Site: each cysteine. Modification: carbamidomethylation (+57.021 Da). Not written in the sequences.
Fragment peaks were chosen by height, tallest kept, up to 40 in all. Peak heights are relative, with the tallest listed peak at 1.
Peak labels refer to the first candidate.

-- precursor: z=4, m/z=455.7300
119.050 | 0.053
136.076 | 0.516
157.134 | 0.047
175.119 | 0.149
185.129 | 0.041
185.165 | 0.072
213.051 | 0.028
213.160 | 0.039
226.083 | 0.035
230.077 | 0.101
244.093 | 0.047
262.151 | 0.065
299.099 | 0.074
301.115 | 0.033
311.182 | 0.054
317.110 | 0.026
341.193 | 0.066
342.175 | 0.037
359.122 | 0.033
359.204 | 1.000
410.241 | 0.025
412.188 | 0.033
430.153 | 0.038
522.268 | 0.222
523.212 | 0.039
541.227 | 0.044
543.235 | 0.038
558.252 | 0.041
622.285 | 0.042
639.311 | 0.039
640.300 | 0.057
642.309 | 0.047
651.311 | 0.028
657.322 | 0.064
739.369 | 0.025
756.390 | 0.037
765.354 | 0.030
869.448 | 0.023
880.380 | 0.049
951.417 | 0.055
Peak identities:
* 175.119 = y1 +R
* 262.151 = y2 +S
* 359.204 = y3 +P
* 522.268 = y4 +Y
* 651.311 = y5 +E
* 765.354 = y6 +N
* 880.380 = y7 +D
* 951.417 = y8 +A
* 230.077 = b2 +ND
* 317.110 = b3 +S
* 558.252 = b6 +LAG
* 657.322 = b7 +V
* 756.390 = b8 +V
* 341.193 = y3-H2O
* 342.175 = y3-NH3
* 213.051 = b2-NH3
* 299.099 = b3-H2O
* 541.227 = b6-NH3
* 639.311 = b7-H2O
* 640.300 = b7-NH3
* 739.369 = b8-NH3
* 157.134 = internal LA-CO
* 185.129 = internal LA
* 185.165 = internal VI-CO
* 213.160 = internal VI
* 226.083 = internal NE-H2O
* 244.093 = internal NE
* 301.115 = internal ADN
* 359.122 = internal DNE
* 136.076 = immonium Y
Proposed peptides:
1) NDSLAGVVIADNEYPSR [90%]
Mods: none | Error: +8.8 ppm | Matched intensity: 89% | Bond coverage: 13 of 16 | Taxon: Homo sapiens | Order not fixed by the main ion series: N1-D2, L4-G6

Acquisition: Organism: Homo sapiens. Protein digestion was performed with trypsin. Fragmentation was carried out by HCD.